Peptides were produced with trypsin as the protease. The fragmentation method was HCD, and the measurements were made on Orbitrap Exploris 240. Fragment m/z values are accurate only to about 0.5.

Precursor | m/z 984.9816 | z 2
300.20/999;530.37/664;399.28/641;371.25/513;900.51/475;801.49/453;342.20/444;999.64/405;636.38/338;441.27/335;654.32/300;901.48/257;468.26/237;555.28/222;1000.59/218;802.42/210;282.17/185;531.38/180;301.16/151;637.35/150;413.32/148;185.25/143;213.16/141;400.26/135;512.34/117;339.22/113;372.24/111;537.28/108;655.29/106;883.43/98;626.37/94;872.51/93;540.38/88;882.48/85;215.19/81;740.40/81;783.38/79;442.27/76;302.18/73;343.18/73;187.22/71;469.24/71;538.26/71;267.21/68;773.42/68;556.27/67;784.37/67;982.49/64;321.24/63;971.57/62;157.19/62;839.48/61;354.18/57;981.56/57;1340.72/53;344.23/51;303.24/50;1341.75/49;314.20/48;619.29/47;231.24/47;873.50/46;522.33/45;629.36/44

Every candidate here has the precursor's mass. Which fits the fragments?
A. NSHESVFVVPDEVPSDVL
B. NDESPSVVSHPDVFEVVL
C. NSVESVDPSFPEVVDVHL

A = NSHESVFVVPDEVPSDVL. The b and y ions that match come to 12 for A, 1 for B and 1 for C.

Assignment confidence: near certain
Ions assigned: 530.37: y5, 900.51: b8, 801.49: b7, 999.64: b9, 636.38: b6-H2O, 654.32: b6, 901.48: b8 M+1, 468.26: b4, 555.28: b5, 1000.59: b9 M+1, 802.42: b7 M+1, 531.38: y5 M+1, 185.25: b2-NH3, 213.16: y2-H2O, 512.34: y5-H2O, 339.22: b3, 537.28: b5-H2O, 655.29: b6 M+1, 883.43: b8-NH3, 626.37: a6, 872.51: a8, 882.48: b8-H2O, 740.40: y7-H2O, 783.38: b7-H2O, 469.24: b4 M+1, 773.42: a7, 556.27: b5 M+1, 982.49: b9-NH3, 321.24: b3-H2O, 971.57: a9, 981.56: b9-H2O, 1340.72: b12, 1341.75: b12 M+1, 231.24: y2, 873.50: y8, 629.36: y6